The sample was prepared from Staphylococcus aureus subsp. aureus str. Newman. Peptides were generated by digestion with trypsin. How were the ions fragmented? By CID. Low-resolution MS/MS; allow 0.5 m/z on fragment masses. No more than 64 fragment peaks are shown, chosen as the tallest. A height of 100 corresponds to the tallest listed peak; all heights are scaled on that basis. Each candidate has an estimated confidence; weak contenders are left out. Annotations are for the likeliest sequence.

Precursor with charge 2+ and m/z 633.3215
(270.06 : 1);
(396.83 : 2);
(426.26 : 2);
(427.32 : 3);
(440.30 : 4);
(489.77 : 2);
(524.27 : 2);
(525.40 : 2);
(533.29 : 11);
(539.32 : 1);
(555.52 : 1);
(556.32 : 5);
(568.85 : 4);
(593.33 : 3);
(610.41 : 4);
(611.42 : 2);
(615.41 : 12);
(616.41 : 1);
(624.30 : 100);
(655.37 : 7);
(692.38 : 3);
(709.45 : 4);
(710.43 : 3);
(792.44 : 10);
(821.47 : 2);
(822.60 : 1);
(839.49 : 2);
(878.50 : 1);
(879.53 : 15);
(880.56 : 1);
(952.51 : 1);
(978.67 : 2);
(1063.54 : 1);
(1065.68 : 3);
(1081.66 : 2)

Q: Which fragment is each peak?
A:
396.83  y6++
427.32  y3
440.30  y7++
489.77  y8++
533.29  y9++
556.32  y4
568.85  y10++
593.33  b6-H2O
624.30  p-H2O++
655.37  y5
692.38  b7-H2O
710.43  b7
792.44  y6
821.47  b8-H2O
822.60  b8-H2O isotope
839.49  b8
879.53  y7
880.56  y7 isotope
952.51  b9
1063.54  b10-H2O
1065.68  y9

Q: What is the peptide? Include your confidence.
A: EASVSHVEIER[Label:13C(6)15N(4)], probability 99%

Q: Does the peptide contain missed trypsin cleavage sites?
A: None were missed.